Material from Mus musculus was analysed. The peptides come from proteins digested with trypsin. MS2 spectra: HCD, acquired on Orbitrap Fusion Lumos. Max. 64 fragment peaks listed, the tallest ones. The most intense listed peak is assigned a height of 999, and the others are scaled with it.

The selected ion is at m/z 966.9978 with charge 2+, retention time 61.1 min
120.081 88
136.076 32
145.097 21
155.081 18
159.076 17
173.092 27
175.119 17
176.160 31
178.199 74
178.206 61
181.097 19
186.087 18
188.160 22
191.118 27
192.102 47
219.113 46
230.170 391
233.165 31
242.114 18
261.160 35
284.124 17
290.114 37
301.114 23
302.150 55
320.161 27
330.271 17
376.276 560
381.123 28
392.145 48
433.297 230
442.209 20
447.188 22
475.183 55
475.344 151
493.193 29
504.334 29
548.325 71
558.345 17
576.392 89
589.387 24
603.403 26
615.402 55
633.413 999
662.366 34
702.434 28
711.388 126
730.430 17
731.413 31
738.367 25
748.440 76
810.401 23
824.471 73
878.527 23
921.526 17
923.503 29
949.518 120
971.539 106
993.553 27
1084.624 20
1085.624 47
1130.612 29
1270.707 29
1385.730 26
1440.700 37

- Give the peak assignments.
  y1 +K(tmt): 376.28
y2 +G: 433.30
y3 +D: 548.33
y4 +Y: 711.39
y5 +I: 824.47
y6 +F: 971.54
y7 +I: 1084.62
b2 +FA: 219.11
b3 +T: 320.16
b3-H2O: 302.15
a2: 191.12
internal DGQ: 301.11
immonium F: 120.08
immonium Y: 136.08
whole tag: 230.17

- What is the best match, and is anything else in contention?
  {"FATASADGQIFIYDGK(tmt)": "99%"}

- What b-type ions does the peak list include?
  b2 and b3.

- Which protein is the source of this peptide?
  WD repeat-containing protein 1 (Wdr1, O88342), residues 204 to 219.

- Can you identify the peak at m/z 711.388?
  Peak m/z 711.388 -> y4: the last 4 residues (YDGK), charge 1+.